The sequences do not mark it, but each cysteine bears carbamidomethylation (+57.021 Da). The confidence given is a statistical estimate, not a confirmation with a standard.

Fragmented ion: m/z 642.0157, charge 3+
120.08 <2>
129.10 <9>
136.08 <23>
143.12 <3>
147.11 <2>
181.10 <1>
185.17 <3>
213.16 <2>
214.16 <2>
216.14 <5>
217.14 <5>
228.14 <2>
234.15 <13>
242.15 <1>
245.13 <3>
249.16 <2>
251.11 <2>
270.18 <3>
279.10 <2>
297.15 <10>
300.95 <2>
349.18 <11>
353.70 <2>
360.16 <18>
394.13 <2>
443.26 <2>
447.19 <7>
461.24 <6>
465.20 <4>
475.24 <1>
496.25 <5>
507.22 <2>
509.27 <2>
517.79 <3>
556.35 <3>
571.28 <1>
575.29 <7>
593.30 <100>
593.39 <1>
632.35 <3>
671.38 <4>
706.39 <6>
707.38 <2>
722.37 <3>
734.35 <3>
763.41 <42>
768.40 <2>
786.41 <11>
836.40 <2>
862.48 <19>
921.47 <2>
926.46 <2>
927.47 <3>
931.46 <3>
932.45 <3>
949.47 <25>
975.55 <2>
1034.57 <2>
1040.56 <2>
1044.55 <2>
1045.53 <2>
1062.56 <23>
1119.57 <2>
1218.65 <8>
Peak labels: y1 147.11; y2 234.15; y3 349.18; y4 496.25; y5 593.30; y5²⁺ 297.15; y6 706.39; y6²⁺ 353.70; y7 763.41; y8 862.48; b2 216.14; b4 443.26; b5 556.35; b6 671.38; b7 786.41; b8 949.47; b8²⁺ 475.24; b9 1062.56; b11 1218.65; y1-H2O 129.10; y5-H2O 575.29; b7-H2O 768.40; b8-H2O 931.46; b8-NH3 932.45; b9-H2O 1044.55; b9-NH3 1045.53; a9 1034.57; int. LV-CO 185.17; int. LV 213.16; int. PF-CO 217.14; int. LN 228.14; int. PF 245.13; int. DY-CO 251.11; int. LVG 270.18; int. DY 279.10; int. PFD 360.16; int. DDY 394.13; int. PFDS 447.19; int. LDDY 507.22; imm. F 120.08; imm. Y 136.08
Potential peptides: {"SKLNLDDYLVGIPFDSK": "99%"}
Chemical formula: C88H138N20O28
Theoretical neutral mass: 1922.9989 Da
Precursor mass error: +13.7 ppm
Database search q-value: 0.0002
Source protein: DUF3013 family protein (RAK27_05055, A0AAW9K0F6)
Taxon: Carnobacterium maltaromaticum
Stretches of unproven order: S1-K2, L3-N4

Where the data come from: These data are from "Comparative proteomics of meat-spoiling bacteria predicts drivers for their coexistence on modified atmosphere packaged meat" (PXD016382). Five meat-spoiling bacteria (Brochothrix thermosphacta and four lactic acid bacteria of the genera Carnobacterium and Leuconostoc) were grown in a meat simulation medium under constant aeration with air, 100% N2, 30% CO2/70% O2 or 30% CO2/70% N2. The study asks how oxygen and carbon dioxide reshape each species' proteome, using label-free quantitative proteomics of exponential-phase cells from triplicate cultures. Experimental condition: material: bacterial cells; medium: meat simulation medium; time: exponential growth phase. Digestion was done with trypsin. Acquisition details: instrument Q Exactive HF-X, fragmentation HCD.